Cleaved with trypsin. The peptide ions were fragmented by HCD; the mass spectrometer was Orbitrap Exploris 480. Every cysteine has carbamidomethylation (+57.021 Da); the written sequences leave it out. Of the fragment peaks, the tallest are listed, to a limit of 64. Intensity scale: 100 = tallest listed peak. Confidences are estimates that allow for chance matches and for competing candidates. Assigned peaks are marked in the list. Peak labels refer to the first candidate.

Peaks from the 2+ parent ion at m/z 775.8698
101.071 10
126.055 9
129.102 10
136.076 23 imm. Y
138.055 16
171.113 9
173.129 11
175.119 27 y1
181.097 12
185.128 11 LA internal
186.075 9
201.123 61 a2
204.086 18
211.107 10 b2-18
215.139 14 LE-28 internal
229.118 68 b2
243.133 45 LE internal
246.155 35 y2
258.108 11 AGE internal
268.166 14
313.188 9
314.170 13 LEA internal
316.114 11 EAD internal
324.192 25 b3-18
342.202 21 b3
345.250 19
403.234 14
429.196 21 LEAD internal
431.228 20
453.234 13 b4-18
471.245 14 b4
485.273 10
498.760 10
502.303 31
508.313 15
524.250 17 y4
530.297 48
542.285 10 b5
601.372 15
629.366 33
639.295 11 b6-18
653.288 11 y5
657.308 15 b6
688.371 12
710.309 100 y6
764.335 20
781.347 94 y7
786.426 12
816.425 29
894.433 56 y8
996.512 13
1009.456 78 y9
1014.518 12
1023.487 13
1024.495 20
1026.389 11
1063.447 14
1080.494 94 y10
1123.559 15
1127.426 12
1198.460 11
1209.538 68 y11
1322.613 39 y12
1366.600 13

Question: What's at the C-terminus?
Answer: Arginine [R].

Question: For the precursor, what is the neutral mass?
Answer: The neutral mass is 1549.725 Da, from (m/z − 1.00728) × 2.

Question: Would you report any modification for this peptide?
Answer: No, none.

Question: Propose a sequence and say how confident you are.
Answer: EVLEADLAGEYDAR [99%]